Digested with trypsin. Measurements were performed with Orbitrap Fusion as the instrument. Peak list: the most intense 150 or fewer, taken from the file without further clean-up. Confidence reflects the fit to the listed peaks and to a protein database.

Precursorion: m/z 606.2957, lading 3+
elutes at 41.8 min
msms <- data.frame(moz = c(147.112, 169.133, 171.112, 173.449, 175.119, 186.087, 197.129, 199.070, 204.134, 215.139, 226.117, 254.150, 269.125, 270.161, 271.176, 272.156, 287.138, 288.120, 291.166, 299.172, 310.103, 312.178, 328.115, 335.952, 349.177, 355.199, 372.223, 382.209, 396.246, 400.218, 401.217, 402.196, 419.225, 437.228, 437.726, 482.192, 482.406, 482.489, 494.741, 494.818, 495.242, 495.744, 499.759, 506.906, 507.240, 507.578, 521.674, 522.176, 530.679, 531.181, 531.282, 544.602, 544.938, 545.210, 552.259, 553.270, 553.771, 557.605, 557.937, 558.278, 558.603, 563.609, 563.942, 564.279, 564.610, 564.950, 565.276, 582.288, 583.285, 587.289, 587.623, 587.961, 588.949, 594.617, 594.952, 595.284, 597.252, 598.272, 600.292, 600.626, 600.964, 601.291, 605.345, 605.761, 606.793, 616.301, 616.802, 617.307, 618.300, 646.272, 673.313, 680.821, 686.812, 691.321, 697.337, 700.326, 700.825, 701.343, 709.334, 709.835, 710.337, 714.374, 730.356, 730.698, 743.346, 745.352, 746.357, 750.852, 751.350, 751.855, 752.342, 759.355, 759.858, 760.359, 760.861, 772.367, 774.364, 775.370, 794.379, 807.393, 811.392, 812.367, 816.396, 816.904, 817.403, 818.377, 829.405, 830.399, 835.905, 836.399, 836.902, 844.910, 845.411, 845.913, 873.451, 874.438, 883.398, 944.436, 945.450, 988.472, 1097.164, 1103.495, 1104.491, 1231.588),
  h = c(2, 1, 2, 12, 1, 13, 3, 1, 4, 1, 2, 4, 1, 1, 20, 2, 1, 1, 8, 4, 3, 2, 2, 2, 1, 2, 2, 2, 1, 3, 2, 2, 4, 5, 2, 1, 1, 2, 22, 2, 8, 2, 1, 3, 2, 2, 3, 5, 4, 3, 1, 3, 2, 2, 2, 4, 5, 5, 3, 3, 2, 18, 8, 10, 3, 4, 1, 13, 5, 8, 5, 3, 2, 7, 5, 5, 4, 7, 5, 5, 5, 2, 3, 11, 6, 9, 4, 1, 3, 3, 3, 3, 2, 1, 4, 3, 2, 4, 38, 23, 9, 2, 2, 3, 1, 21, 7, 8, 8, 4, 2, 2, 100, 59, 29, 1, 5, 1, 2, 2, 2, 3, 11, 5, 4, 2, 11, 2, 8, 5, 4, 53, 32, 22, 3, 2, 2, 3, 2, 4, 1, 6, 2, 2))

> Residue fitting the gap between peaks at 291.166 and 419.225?
The two peaks differ by 128.059; this matches glutamine (Q), residue mass 128.059.

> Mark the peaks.
147.112,y1 +K
204.134,y2 +G
291.166,y3 +S
419.225,y4 +Q
582.288,y5 +Y
745.352,y6 +Y
873.451,y7 +K
437.228,y7^2
988.472,y8 +D
494.741,y8^2
1103.495,y9 +D
552.259,y9^2
1231.588,y10 +K
616.301,y10^2
680.821,y11^2 +E
709.334,y12^2 +G
759.858,y13^2 +T
816.396,y14^2 +L
544.602,y14^3
844.910,y15^2 +G
563.609,y15^3
587.289,y16^3 +A
186.087,b3 +GAG
299.172,b4 +L
400.218,b5 +T
714.374,b8 +GEK
829.405,b9 +D
944.436,b10 +D
618.300,b12^2 +KY
401.217,y4-18
402.196,y4-17
564.279,y5-18
700.326,y12-18^2
750.852,y13-18^2
807.393,y14-18^2
835.905,y15-18^2
382.209,b5-18
349.177,b8-17^2
811.392,b9-18
691.321,b13-17^2
271.176,a4
372.223,a5
600.292,parent-18^3
171.112,int(GL)
197.129,int(LT-18)
215.139,int(LT)
288.120,int(TGE)
583.285,int(KYYQ)
437.726,y7^2+i
495.242,y8^2+i
495.744,y8^2+2i
544.938,y14^3+i
563.942,y15^3+i
587.623,y16^3+i
587.961,y16^3+2i
600.626,parent-18^3+i
600.964,parent-18^3+2i
616.802,y10^2+i
617.307,y10^2+2i
700.825,y12-18^2+i
709.835,y12^2+i
710.337,y12^2+2i
746.357,y6+i
751.350,y13-18^2+i
751.855,y13-18^2+2i
760.359,y13^2+i
760.861,y13^2+2i
816.904,y14^2+i
817.403,y14^2+2i
836.399,y15-18^2+i
836.902,y15-18^2+2i
845.411,y15^2+i
845.913,y15^2+2i
1104.491,y9+i

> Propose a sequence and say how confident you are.
GAGLTGEKDDKYYQSGK
P(correct): 0.99